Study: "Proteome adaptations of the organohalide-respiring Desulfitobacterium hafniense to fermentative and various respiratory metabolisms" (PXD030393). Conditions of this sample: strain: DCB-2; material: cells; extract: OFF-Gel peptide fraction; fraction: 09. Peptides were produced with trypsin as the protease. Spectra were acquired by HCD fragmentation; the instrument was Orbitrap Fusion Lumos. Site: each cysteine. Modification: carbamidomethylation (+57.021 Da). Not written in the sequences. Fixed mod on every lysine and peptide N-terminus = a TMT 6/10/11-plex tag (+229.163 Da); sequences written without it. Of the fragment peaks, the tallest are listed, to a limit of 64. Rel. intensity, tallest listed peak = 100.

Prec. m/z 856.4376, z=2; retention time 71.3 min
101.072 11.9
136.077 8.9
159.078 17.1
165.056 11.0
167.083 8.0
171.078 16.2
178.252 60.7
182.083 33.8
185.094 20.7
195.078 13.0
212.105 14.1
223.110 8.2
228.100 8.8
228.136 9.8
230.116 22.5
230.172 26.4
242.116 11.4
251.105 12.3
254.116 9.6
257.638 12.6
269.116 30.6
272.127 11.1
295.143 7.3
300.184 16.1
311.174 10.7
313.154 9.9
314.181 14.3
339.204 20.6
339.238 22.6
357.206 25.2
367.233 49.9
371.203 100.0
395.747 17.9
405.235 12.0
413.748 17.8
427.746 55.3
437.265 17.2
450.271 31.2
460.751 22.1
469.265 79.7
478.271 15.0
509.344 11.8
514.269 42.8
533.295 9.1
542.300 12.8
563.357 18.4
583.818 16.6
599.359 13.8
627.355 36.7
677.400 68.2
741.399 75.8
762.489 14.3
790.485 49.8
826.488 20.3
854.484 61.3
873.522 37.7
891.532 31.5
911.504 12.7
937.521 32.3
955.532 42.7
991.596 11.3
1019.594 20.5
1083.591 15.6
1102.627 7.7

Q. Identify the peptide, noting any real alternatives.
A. HM(ox)INLTQTTSASY
Estimated probability: 98%
Also possible: nothing close

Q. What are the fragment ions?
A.
* 469.265 = b6-18^2+
* 741.399 = b4
* 677.400 = b4-64
* 854.484 = b5
* 367.233 = b1
* 790.485 = b5-64
* 514.269 = b2
* 955.532 = b6
* 627.355 = b3
* 182.083 = y1
* 937.521 = b6-18
* 891.532 = b6-64
* 450.271 = b2-64
* 269.116 = y2
* 230.172 = intact tag
* 339.238 = a1
* 1019.594 = b7-64
* 826.488 = a5
* 563.357 = b3-64
* 583.818 = b8-18^2+
* 1083.591 = b7
* 478.271 = b6^2+
* 599.359 = a3
* 542.300 = b7^2+
* 251.105 = y2-18
* 101.072 = imm(Q)
* 533.295 = b7-18^2+
* 136.077 = imm(Y)